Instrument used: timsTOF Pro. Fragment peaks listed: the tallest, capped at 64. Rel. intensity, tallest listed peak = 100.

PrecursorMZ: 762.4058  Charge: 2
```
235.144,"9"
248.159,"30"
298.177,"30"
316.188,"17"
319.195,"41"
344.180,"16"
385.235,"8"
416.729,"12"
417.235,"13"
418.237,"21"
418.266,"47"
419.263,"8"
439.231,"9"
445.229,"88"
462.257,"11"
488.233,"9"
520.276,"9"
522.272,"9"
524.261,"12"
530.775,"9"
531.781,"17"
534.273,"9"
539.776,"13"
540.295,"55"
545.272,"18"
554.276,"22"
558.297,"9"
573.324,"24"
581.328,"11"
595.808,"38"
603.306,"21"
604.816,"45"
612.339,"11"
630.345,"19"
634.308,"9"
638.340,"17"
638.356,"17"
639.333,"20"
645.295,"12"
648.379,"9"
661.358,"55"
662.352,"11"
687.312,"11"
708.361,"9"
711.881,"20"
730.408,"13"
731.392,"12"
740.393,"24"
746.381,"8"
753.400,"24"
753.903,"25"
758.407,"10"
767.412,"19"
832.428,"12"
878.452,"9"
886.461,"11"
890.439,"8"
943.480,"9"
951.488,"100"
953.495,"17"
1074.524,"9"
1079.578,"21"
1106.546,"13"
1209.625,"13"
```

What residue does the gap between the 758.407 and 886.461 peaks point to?
Here the gap is 128.054, a match for glutamine (Q) with its residue mass of 128.059.

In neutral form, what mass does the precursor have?
Result 1522.797 Da; calc: (m/z − 1.00728) × 2.

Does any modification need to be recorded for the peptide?
None to report.

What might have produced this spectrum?
#1 TTIEKGQQGYVATK	0.99

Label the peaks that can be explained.
ion	m/z
y9	951.488
b4	445.229
y10^2	540.295
y12^2	661.358
y4	418.266
y11^2	604.816
y3	319.195
y11-18^2	595.808
b3-18	298.177
y2	248.159
parent-18^2 M+1	753.903
b7-18	740.393
parent-18^2	753.400
b5	573.324
b11^2	603.306
y10	1079.578
y13^2	711.881
b6	630.345
y10-17^2	531.781
b3	316.188
y6	638.356
TIE internal	344.180
a7	730.408
b10	1106.546
a4	417.235
b8	886.461
b6-18	612.339
y5	581.328
b7	758.407
b9	943.480

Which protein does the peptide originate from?
Seed biotin-containing protein SBP65 (LOC101504303, A0A1S2XET4, Cicer arietinum), residues 317 to 330.